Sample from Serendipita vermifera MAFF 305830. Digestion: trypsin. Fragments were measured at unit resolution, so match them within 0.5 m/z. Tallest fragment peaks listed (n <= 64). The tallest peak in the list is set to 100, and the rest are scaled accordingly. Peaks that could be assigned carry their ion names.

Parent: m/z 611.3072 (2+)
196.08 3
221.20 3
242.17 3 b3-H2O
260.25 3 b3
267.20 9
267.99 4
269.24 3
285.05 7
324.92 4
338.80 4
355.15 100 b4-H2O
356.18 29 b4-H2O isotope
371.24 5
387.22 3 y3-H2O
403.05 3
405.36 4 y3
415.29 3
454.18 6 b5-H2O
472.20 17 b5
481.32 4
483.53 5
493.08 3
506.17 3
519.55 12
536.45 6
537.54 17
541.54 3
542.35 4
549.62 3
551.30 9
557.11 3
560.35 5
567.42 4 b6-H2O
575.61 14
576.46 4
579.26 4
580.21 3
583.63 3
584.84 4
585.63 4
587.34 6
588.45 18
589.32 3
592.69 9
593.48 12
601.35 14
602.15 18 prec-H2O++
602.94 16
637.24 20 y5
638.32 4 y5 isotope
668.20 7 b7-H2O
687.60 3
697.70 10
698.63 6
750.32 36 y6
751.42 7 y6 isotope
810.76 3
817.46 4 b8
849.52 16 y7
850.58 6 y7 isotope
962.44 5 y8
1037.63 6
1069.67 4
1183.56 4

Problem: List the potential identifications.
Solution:
1. DGSLVITMEEK, 0.99

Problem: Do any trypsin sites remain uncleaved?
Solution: It has none.

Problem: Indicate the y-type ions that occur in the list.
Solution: y3, y5, y6, y7 and y8.

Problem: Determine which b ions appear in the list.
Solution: b3, b5 and b8.

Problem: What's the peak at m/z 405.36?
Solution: At m/z 405.36 the ion is y3, which denotes the last 3 residues (EEK), charge 1+.